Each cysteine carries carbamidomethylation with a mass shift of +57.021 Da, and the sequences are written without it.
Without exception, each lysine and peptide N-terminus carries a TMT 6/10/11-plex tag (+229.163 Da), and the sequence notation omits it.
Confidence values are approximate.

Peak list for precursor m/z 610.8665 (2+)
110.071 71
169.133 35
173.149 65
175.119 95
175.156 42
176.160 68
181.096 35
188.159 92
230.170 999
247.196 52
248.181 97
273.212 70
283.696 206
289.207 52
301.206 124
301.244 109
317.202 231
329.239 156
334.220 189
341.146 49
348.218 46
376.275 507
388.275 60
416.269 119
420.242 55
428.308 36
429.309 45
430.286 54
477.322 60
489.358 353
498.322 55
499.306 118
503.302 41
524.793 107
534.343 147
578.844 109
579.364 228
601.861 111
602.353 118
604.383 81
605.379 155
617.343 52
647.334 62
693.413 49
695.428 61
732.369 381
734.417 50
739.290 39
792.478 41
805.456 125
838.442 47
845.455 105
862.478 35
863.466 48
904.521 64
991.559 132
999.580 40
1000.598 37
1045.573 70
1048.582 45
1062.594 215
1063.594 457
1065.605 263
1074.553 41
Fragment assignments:
376.275  y1
489.358  y2
604.383  y3
805.456  y5
904.521  y6
317.202  b1
416.269  b2
503.302  b3
617.343  b4
732.369  b5
845.455  b6
289.207  a1
388.275  a2
601.861  parent-H2O^2+
602.353  parent-NH3^2+
230.170  whole tag
Proposed peptide: SVSNDLK (prob. 0.98)
Molecular formula: C47[13C]8H95N11[15N]2O17; Mass error: +0.5 ppm; Intensity explained: 43%; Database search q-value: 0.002; Neutral mass: 1219.718 Da; Specificity: one end was not made by the enzyme; Stretches of unproven order: none

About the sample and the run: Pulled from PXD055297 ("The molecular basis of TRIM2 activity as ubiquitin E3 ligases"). The study covers Homo sapiens and Mus musculus. Sample details: method: TMT isobaric labelling, high pH reversed-phase fractionation, nanoLC-MS/MS DDA; fraction: fraction 11. Proteins were subjected to digestion with trypsin. Fragmentation mode: HCD.